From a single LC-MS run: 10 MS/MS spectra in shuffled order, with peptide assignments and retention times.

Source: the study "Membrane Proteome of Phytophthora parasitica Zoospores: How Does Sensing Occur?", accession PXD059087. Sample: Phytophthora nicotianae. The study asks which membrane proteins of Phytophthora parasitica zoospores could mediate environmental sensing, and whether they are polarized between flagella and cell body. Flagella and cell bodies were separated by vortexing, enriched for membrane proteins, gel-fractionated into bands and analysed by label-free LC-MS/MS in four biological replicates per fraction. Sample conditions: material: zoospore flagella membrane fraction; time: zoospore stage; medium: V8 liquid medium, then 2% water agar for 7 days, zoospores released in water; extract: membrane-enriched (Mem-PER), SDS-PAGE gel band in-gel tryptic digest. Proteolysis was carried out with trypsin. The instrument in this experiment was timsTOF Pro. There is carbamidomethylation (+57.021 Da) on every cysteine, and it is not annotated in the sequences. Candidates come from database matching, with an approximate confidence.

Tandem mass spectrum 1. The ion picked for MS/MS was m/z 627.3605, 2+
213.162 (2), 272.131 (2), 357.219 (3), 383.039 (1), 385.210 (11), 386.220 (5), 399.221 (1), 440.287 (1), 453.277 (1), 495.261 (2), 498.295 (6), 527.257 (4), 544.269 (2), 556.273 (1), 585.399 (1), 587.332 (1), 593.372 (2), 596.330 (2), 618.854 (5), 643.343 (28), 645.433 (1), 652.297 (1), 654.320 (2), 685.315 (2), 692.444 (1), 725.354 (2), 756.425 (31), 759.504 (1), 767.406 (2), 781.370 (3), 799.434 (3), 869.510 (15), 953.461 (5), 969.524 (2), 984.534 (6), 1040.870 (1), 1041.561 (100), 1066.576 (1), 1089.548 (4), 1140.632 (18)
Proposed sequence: IVGDIIVNGEPK - 0.99
Marked peaks: [(213.162, "b2"), (385.210, "b4"), (440.287, "int. IIVN"), (498.295, "b5"), (544.269, "y5"), (593.372, "b6-H2O"), (618.854, "precursor-NH3++"), (643.343, "y6"), (692.444, "b7-H2O"), (756.425, "y7"), (869.510, "y8"), (984.534, "y9"), (1041.561, "y10"), (1140.632, "y11")]
RT (min): 24.9

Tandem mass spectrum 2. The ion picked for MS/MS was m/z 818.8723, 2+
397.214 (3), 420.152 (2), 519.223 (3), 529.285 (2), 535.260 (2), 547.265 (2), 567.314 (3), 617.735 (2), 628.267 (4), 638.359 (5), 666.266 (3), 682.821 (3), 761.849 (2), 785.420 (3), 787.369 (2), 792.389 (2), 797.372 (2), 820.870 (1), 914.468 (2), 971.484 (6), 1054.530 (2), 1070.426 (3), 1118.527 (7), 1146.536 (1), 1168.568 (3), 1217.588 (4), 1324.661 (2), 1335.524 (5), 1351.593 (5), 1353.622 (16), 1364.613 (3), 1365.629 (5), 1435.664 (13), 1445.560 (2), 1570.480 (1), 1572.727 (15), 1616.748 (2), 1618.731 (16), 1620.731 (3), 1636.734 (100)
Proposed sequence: NSAM[Oxidation]VM[Oxidation]GEFAGLYSK - 0.99
Marked peaks: [(397.214, "y3"), (420.152, "b4"), (519.223, "b5"), (567.314, "y5"), (638.359, "y6"), (666.266, "b6"), (682.821, "y12++"), (761.849, "y14++"), (785.420, "y7"), (914.468, "y8"), (971.484, "y9"), (1070.426, "b10"), (1118.527, "y10"), (1217.588, "y11"), (1364.613, "y12"), (1435.664, "y13"), (1636.734, "precursor")]
RT (min): 25.3

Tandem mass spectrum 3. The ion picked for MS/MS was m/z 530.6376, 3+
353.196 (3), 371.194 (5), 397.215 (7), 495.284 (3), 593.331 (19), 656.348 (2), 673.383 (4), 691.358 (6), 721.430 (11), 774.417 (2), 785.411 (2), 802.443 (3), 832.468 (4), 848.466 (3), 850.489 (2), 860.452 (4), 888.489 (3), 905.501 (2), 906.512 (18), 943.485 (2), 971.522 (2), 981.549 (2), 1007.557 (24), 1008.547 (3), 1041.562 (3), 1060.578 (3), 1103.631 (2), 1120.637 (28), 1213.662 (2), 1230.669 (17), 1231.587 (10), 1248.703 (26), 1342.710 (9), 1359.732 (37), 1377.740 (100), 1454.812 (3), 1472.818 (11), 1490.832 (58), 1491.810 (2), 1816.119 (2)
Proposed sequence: VLEQLTGQKPVYSK - 0.99
Marked peaks: [(371.194, "int. LEQ"), (397.215, "y3"), (495.284, "y9-H2O++"), (593.331, "y5"), (721.430, "y6"), (832.468, "y7-NH3"), (888.489, "y8-H2O"), (906.512, "y8"), (1007.557, "y9"), (1120.637, "y10"), (1248.703, "y11"), (1359.732, "y12-H2O"), (1377.740, "y12"), (1472.818, "y13-H2O"), (1490.832, "y13")]
RT (min): 18.2

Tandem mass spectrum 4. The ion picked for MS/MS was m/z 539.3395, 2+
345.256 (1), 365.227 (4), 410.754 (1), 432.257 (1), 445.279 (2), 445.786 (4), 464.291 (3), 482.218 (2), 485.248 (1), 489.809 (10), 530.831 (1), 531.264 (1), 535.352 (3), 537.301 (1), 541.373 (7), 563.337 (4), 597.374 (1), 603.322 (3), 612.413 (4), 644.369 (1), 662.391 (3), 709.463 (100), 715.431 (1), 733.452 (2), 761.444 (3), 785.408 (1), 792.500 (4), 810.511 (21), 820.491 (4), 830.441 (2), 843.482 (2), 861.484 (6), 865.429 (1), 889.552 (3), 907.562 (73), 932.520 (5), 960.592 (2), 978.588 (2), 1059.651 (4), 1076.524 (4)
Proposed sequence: VAPTPAPVVVK - 0.99
Marked peaks: [(345.256, "y3"), (445.279, "y9-H2O++"), (464.291, "int. PAPVV"), (489.809, "y10++"), (530.831, "precursor-NH3++"), (537.301, "b6"), (541.373, "y5"), (612.413, "y6"), (709.463, "y7"), (792.500, "y8-H2O"), (810.511, "y8"), (889.552, "y9-H2O"), (907.562, "y9"), (960.592, "y10-H2O"), (978.588, "y10")]
RT (min): 17.2

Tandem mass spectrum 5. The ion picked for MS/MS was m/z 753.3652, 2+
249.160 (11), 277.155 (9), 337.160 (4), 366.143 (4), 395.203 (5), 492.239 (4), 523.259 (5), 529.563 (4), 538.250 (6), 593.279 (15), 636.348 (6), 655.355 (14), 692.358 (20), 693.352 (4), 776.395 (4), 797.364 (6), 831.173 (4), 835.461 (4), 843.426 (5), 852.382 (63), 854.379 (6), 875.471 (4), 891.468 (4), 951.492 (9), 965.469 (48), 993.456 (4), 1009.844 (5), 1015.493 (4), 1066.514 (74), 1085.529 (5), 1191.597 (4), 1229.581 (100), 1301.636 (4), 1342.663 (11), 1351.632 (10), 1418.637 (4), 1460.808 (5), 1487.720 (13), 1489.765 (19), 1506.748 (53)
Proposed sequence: YLYTLCVTDTEK - 0.99
Marked peaks: [(249.160, "a2"), (277.155, "b2"), (492.239, "y4"), (523.259, "b4-H2O"), (593.279, "y5"), (636.348, "b5-H2O"), (692.358, "y6"), (852.382, "y7"), (965.469, "y8"), (1066.514, "y9"), (1229.581, "y10"), (1342.663, "y11")]
RT (min): 28.2

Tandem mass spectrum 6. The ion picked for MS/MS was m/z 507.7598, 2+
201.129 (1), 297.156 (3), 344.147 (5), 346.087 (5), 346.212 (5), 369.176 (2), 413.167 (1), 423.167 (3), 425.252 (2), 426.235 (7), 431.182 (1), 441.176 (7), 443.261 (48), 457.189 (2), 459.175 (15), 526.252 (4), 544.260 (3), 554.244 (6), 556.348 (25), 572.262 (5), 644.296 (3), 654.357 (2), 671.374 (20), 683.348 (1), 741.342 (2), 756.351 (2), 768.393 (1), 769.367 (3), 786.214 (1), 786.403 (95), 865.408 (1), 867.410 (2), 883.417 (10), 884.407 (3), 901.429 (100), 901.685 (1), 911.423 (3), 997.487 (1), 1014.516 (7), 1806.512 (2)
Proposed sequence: LDDDLPAQK - 0.99
Marked peaks: [(297.156, "int. PAQ"), (344.147, "b3"), (346.087, "int. DDD"), (346.212, "y3"), (425.252, "y4-H2O"), (426.235, "y4-NH3"), (431.182, "a4"), (443.261, "y4"), (459.175, "b4"), (544.260, "a5"), (554.244, "b5-H2O"), (556.348, "y5"), (572.262, "b5"), (671.374, "y6"), (768.393, "y7-H2O"), (786.403, "y7"), (883.417, "y8-H2O"), (884.407, "y8-NH3"), (901.429, "y8"), (1014.516, "precursor")]
RT (min): 12.5

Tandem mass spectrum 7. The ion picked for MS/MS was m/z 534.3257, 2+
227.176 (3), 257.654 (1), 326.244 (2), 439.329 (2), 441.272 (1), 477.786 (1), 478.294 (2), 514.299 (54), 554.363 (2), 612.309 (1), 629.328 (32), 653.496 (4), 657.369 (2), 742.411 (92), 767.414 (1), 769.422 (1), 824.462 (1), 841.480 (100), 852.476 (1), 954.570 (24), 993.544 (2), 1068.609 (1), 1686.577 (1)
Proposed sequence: ILVLDPIER - 0.99
Marked peaks: [(227.176, "b2"), (257.654, "y4++"), (326.244, "b3"), (439.329, "b4"), (441.272, "int. LVLD"), (477.786, "y8++"), (514.299, "y4"), (629.328, "y5"), (742.411, "y6"), (841.480, "y7"), (954.570, "y8")]
RT (min): 31.3

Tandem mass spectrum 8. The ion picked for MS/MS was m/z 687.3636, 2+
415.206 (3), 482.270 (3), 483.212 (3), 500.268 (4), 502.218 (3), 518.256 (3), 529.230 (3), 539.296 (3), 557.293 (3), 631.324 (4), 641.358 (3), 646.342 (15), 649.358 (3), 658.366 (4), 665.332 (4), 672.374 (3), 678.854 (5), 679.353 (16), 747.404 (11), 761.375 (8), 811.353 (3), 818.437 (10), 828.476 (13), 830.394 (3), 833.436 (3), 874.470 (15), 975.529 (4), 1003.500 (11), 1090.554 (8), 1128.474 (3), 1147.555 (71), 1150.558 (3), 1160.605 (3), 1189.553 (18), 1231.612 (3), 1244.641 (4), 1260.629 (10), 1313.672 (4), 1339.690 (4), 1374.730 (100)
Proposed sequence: IIGSELDPTEATK - 0.99
Marked peaks: [(482.270, "b5-H2O"), (500.268, "b5"), (646.342, "y6"), (678.854, "precursor-NH3++"), (761.375, "y7"), (1003.500, "y9"), (1147.555, "y11"), (1260.629, "y12")]
RT (min): 22.7

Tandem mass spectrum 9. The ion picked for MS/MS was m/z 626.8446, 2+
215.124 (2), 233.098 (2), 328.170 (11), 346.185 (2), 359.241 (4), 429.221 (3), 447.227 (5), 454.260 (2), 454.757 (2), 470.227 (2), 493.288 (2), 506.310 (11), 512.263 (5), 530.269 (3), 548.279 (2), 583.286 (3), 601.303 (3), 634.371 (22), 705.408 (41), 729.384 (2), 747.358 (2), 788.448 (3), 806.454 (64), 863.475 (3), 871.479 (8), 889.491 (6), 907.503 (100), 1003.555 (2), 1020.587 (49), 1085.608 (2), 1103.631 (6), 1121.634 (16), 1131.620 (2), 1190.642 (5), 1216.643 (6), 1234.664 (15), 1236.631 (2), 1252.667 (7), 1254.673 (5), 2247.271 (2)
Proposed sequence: MTITTAQFALR - 0.99
Marked peaks: [(233.098, "b2"), (328.170, "b3-H2O"), (346.185, "b3"), (359.241, "y3"), (429.221, "b4-H2O"), (447.227, "b4"), (454.260, "y8++"), (506.310, "y4"), (530.269, "b5-H2O"), (548.279, "b5"), (601.303, "b6-H2O"), (634.371, "y5"), (705.408, "y6"), (788.448, "y7-H2O"), (806.454, "y7"), (889.491, "y8-H2O"), (907.503, "y8"), (1003.555, "y9-NH3"), (1020.587, "y9"), (1103.631, "y10-H2O"), (1121.634, "y10")]
RT (min): 29.7

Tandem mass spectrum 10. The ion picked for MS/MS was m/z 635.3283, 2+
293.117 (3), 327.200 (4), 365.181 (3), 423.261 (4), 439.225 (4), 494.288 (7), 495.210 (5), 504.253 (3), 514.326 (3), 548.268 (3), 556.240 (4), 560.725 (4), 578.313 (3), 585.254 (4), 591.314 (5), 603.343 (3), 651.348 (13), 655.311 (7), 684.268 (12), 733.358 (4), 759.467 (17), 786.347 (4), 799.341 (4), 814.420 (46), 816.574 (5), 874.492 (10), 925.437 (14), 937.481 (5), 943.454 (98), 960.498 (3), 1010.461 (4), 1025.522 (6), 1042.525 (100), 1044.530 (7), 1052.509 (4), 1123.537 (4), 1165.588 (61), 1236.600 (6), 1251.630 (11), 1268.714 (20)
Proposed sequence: NLVEYNNYLK - 0.99
Marked peaks: [(327.200, "b3"), (423.261, "y3"), (439.225, "b4-NH3"), (578.313, "y9++"), (651.348, "y5"), (733.358, "b6"), (814.420, "y6"), (925.437, "y7-H2O"), (943.454, "y7"), (1010.461, "b8"), (1042.525, "y8"), (1123.537, "b9")]
RT (min): 25.5